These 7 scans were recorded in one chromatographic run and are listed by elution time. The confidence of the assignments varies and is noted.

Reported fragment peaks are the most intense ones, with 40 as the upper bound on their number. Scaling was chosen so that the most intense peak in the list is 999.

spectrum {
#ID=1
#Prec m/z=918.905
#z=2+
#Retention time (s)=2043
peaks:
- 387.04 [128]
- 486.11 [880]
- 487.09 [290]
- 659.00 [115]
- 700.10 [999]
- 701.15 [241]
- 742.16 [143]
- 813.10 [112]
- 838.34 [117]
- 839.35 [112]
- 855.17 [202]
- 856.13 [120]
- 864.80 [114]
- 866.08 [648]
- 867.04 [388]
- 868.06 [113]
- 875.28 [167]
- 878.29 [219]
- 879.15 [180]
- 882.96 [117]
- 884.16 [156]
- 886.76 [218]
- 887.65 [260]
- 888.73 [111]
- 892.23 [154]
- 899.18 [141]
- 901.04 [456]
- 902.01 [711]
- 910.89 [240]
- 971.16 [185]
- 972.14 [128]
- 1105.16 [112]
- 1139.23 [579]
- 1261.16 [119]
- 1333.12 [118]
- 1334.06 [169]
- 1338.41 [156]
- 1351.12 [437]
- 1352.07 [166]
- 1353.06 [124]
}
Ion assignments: none
Leading candidate: unknown
Observed mass: 1835.795 Da

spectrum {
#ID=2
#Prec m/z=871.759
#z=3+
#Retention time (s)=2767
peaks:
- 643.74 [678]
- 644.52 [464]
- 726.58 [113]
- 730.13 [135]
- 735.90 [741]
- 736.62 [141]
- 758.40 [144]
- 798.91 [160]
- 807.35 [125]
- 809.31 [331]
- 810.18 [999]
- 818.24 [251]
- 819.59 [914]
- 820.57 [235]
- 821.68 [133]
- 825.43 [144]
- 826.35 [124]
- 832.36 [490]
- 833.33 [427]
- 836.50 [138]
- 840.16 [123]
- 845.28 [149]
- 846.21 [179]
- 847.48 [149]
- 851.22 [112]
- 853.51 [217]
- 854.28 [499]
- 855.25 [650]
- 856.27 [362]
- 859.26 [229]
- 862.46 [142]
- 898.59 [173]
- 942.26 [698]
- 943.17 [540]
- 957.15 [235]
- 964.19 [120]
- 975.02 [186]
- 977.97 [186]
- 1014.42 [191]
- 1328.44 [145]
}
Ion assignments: 810.18 -> b19++, 735.90 -> y13++, 942.26 -> y18++ or b22-H2O++, 643.74 -> y11++, 855.25 -> y16++, 977.97 -> y19++, 898.59 -> y7
Leading candidate: ASTSAVAAASSAPAPSPPPPNAM(ox)IYDR, medium, 80%
Observed mass: 2612.255 Da

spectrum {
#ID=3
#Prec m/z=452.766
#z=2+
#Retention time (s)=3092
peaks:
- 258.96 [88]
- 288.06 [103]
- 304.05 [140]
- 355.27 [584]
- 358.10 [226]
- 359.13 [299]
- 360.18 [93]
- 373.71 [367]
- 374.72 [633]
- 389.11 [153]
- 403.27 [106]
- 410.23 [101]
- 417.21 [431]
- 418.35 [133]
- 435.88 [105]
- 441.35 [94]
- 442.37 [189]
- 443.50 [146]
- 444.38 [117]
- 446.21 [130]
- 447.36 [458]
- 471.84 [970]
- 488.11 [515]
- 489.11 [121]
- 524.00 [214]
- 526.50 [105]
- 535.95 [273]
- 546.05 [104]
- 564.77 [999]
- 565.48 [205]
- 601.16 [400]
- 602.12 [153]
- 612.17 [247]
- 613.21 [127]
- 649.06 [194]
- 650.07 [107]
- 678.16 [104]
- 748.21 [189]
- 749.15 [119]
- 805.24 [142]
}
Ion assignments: 374.72 -> y6++, 488.11 -> y4, 417.21 -> b4, 601.16 -> y5, 359.13 -> y3, 748.21 -> y6, 389.11 -> a4, 602.12 -> y5 isotope, 805.24 -> y7, 304.05 -> b3, 418.35 -> b4 isotope, 489.11 -> y4 isotope, 749.15 -> y6 isotope, 403.27 -> y7++, 546.05 -> b5, 360.18 -> y3 isotope
Leading candidate: VGFLEIAR, fairly high, 90%
Calculated mass: 903.5178 Da | Bonds covered: 5 of 7 | Observed mass: 903.517 Da | Residues whose order the peaks leave open: I6-R8

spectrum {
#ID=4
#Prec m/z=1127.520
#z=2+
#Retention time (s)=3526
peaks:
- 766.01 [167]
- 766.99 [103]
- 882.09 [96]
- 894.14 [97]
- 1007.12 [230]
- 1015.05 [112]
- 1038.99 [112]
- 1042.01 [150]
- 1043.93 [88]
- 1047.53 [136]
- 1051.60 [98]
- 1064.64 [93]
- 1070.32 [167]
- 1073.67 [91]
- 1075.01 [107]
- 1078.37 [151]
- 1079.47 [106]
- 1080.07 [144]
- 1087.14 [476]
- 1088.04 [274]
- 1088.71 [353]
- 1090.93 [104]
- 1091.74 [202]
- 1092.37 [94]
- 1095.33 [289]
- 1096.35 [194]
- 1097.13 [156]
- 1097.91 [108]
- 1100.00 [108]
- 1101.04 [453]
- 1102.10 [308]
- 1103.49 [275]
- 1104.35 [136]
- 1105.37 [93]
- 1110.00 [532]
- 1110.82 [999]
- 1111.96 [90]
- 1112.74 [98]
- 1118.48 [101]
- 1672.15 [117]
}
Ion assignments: 1007.12 -> y21++, 1118.48 -> precursor-H2O++
Leading candidate: GLAGGLN(deam)GLNSSAM(ox)IDGGDFDGAK, very low, 30%; else GLAGGLNGLN(deam)SSAM(ox)IDGGDFDGAK, very low, 10%
Too few site-determining ions to place the modification firmly.
Observed mass: 2253.025 Da

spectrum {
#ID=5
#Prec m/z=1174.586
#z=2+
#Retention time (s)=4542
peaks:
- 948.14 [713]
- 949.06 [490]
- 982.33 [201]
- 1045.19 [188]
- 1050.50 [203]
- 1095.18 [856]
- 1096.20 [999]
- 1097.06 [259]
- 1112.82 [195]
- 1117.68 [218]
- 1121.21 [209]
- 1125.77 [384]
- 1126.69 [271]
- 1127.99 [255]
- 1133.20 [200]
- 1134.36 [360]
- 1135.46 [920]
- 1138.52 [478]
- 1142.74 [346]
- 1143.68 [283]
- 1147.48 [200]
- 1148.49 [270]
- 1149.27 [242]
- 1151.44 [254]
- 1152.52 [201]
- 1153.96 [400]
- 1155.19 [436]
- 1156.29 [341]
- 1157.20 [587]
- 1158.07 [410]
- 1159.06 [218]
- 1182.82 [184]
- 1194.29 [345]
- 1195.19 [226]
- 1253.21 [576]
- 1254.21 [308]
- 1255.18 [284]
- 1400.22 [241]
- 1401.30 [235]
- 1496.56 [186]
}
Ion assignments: none
Leading candidate: unassigned
Observed mass: 2347.157 Da

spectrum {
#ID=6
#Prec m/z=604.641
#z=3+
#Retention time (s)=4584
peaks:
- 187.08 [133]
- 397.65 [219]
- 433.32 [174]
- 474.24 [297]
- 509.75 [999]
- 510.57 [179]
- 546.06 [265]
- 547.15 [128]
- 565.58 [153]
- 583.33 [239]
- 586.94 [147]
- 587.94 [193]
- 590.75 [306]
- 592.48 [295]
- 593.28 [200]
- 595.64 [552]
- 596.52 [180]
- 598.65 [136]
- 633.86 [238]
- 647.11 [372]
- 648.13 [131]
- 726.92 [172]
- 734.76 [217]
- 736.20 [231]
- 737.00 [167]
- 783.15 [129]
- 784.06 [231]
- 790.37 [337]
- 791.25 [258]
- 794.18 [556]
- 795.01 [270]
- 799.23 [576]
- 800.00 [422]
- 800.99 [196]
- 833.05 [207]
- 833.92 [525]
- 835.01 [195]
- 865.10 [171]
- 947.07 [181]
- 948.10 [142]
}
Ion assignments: 509.75 -> b9++, 799.23 -> y14++, 794.18 -> y7, 647.11 -> y6, 790.37 -> y14-H2O++, 474.24 -> b8++, 795.01 -> y7 isotope, 546.06 -> y5, 583.33 -> b10++, 633.86 -> b11++, 784.06 -> b14++, 397.65 -> y7++, 734.76 -> y13++, 433.32 -> y8++, 865.10 -> y8, 598.65 -> precursor-H2O+++, 648.13 -> y6 isotope, 547.15 -> y5 isotope
Leading candidate: DVEYVEVIAFTDNAVK, fairly high, 90%
Calculated mass: 1810.8989 Da | Bonds covered: 7 of 15 | Observed mass: 1810.901 Da | Cleavage: one end was not made by the enzyme | Residues whose order the peaks leave open: D1-V2, Y4-I8, D12-A14, V15-K16

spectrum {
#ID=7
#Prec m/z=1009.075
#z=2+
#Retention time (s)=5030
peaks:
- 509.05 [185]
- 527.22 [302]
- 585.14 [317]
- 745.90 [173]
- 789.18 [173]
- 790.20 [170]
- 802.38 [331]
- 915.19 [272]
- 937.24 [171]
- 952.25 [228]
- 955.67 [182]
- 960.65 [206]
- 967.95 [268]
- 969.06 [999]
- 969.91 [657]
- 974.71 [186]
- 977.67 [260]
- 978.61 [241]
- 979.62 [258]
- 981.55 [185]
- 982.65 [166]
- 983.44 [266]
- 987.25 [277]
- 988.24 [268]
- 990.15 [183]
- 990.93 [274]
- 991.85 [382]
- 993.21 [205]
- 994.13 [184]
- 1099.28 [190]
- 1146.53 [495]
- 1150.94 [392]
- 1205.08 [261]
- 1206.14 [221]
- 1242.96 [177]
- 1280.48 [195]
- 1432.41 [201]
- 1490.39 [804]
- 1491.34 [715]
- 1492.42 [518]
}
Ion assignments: 1490.39 -> y13, 1491.34 -> y13 isotope, 802.38 -> y14++, 585.14 -> y5, 527.22 -> b6, 952.25 -> y8, 1432.41 -> b14, 1280.48 -> y11, 509.05 -> b6-H2O, 745.90 -> y13++, 789.18 -> y7, 937.24 -> b10
Leading candidate: SAVGVLPLSLQYGFPIVEK, low, 45%
Observed mass: 2016.135 Da

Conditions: Protease for the digest: trypsin. Spectra were acquired by CID fragmentation. Low-resolution MS/MS; allow 0.5 m/z on fragment masses.